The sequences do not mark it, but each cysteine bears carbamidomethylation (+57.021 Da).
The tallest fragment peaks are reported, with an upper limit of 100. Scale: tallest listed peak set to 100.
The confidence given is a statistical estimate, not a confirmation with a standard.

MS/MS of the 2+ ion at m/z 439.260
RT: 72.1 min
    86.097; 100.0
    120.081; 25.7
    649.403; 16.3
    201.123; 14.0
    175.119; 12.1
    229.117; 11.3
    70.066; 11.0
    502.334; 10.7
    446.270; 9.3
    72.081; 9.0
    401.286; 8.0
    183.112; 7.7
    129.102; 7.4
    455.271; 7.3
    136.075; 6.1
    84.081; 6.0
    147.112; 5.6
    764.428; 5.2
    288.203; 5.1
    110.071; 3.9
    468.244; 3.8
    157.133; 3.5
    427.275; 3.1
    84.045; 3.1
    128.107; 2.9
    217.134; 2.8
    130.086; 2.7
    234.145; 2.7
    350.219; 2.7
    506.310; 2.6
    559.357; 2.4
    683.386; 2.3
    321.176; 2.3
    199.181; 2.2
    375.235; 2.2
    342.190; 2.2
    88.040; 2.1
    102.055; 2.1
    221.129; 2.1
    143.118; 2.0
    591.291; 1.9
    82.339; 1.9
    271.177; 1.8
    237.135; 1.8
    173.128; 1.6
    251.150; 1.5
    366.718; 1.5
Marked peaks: 175.12 = y1 +R, 288.20 = y2 +I, 401.29 = y3 +L, 502.33 = y4 +T, 649.40 = y5 +F, 764.43 = y6 +D, 229.12 = b2 +LD, 271.18 = y2-NH3, 201.12 = a2, 86.10 = immonium L/I, 88.04 = immonium D, 120.08 = immonium F
Peptide call: LDFTLIR
Est. probability: 0.99
PTMs: none
Monoisotopic mass: 876.5069 Da
Explained intensity: 61%
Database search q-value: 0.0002
Protein match: Peptidase M14 domain-containing protein (A0A7M7QXF9)
Protein positions: 822-828
Taxon: Nasonia vitripennis
Neutral mass: 876.505 Da
Order not shown by the fragments: none

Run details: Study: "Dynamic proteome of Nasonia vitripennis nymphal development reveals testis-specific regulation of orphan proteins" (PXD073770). The sample analysed here came from Nasonia vitripennis. Digest: trypsin. The mass spectrometer was Q Exactive HF.